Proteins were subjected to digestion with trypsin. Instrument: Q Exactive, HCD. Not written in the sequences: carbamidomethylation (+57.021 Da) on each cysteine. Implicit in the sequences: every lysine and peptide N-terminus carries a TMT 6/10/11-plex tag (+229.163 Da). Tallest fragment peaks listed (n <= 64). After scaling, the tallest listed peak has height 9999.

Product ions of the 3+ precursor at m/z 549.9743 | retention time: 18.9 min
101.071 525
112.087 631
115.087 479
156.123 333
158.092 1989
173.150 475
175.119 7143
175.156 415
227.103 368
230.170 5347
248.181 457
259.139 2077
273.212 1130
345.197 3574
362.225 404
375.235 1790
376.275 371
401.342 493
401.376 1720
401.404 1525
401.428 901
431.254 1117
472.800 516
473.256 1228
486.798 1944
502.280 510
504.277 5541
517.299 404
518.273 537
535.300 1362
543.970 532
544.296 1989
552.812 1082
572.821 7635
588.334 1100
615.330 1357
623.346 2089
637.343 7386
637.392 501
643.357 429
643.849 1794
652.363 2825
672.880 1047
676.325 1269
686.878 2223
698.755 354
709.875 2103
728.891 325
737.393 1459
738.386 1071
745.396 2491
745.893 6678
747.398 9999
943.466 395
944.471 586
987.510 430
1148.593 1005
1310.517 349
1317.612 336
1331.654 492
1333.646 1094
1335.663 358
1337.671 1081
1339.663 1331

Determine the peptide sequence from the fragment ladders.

The precursor has m/z 549.9743 and charge 3+, which gives a neutral mass of 1646.901 Da.

Take water plus a proton (19.018) as the start and read the y series from the C-terminus:
y1 175.119: +156.101 = R
y3 375.235: +200.116 = a gap that fits L/I + S, or T + V (order open)
y4 504.277: +129.042 = E
y6 676.325: +172.048 = a gap that fits D + G (order open)
Remainder from the last y ion to MH+: 971.58 = an unassigned stretch

Starting from a proton (1.007), the b series reads from the N-terminus:
b1 345.197: +344.190 = D with the terminal +229.16
b2 473.256: +128.059 = Q
b3 544.296: +71.040 = A
b4 615.330: +71.034 = A

Given the precursor mass, the b ion at 615.330 and the y ion at 676.325 break bonds that are 357.26 apart: K(+229.16)

Result: DQAAK[172.048 Da]E[200.116 Da]R, incomplete where a mass is shown.

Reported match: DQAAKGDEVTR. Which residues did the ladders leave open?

GD accounts for the 172.048 gap (calc. 172.048).
VT accounts for the 200.116 gap (calc. 200.116).
Peptide mass: 1646.899 Da (calculated).

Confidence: 99%
Annotated peaks:
m/z 101.071: imm. Q
m/z 112.087: imm. R-NH3
m/z 158.092: y1-NH3
m/z 175.119: y1
m/z 230.170: intact tag
m/z 259.139: y2-NH3
m/z 345.197: b1
m/z 375.235: y3
m/z 473.256: b2
m/z 486.798: b5 2+
m/z 504.277: y4
m/z 517.299: y7 2+
m/z 543.970: prec-H2O 3+
m/z 544.296: b3
m/z 552.812: y8 2+
m/z 572.821: b7 2+
m/z 588.334: y9 2+
m/z 615.330: b4
m/z 637.343: b8 2+
m/z 643.357: y10-H2O 2+
m/z 643.849: y10-NH3 2+
m/z 652.363: y10 2+
m/z 676.325: y6
m/z 686.878: b9 2+
m/z 728.891: b10-NH3 2+